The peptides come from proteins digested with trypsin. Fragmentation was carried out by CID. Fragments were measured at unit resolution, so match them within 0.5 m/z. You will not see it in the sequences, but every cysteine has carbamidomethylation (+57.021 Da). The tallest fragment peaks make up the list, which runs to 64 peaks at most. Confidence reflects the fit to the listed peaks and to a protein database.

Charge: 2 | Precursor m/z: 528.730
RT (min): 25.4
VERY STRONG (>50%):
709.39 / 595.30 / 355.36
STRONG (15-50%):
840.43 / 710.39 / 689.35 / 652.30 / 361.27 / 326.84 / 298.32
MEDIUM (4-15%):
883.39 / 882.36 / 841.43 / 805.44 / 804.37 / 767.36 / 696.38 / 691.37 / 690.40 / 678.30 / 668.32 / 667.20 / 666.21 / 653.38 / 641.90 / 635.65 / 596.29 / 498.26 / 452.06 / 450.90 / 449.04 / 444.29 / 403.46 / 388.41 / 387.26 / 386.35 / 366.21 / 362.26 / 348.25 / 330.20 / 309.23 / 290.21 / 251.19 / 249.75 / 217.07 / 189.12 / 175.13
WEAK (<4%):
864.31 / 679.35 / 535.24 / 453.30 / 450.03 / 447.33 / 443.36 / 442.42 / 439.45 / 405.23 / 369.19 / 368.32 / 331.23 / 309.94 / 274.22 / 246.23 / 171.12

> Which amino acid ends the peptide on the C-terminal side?
Arginine, i.e. R.

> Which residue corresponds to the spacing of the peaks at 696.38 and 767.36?
gap=70.98; residue=alanine (A); residue mass=71.04

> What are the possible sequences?
TDMGGPHADR, 0.99

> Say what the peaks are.
y1 = 175.13 | a2 = 189.12 | b2 = 217.07 | y2 = 290.21 | y5++ = 298.32 | y6++ = 326.84 | b3-H2O = 330.20 | b3 = 348.25 | y7++ = 355.36 | y3 = 361.27 | y3 13C = 362.26 | b4-H2O = 387.26 | b4 = 405.23 | y4 = 498.26 | y5 = 595.30 | y5 13C = 596.29 | y6 = 652.30 | y6 13C = 653.38 | a7 = 668.32 | b7-H2O = 678.30 | b7-H2O 13C = 679.35 | b7 = 696.38 | y7 = 709.39 | y7 13C = 710.39 | b8 = 767.36 | y8 = 840.43 | y8 13C = 841.43 | b9-H2O = 864.31 | b9 = 882.36 | b9 13C = 883.39

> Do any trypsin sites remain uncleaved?
No missed cleavages.

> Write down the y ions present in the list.
y1, y2, y3, y4, y5, y6, y7 and y8.

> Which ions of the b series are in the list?
b2, b3, b4, b7, b8 and b9.

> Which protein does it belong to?
Short-chain dehydrogenase (AZI86_04625, A0A150WPA7, Bdellovibrio bacteriovorus), residues 194 to 203 (other genes whose proteins hold it: 3).